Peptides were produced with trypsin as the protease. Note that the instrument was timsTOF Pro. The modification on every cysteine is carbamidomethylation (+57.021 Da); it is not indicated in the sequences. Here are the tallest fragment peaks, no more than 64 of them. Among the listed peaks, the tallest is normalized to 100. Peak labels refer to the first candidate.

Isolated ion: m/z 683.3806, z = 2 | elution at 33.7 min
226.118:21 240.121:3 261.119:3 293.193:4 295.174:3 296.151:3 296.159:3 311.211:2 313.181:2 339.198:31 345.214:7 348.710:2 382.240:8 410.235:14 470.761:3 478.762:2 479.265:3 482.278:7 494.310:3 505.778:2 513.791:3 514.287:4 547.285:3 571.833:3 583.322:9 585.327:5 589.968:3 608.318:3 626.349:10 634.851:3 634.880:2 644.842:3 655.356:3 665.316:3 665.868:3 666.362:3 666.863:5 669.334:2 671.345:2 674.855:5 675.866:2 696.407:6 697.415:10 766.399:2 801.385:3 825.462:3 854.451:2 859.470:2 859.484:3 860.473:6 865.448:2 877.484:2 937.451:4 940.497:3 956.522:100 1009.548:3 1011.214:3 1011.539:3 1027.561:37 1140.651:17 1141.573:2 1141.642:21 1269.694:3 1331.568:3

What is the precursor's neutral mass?
The value is 1364.747 Da, the product of (m/z − 1.00728) and 2.

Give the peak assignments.
345.214,y3
482.278,y4
583.322,y5
696.407,y6
348.710,y6++
859.484,y7
956.522,y8
478.762,y8++
1027.561,y9
514.287,y9++
1140.651,y10
634.851,y11++
226.118,b2
339.198,b3
410.235,b4
1009.548,y9-H2O
505.778,y9-NH3++
626.349,y11-NH3++
766.399,b7-NH3
311.211,a3
382.240,a4
674.855,precursor-NH3++
261.119,int. PY

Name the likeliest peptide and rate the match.
PQIAPYLTHGIR
How sure: good
Runners-up: none in contention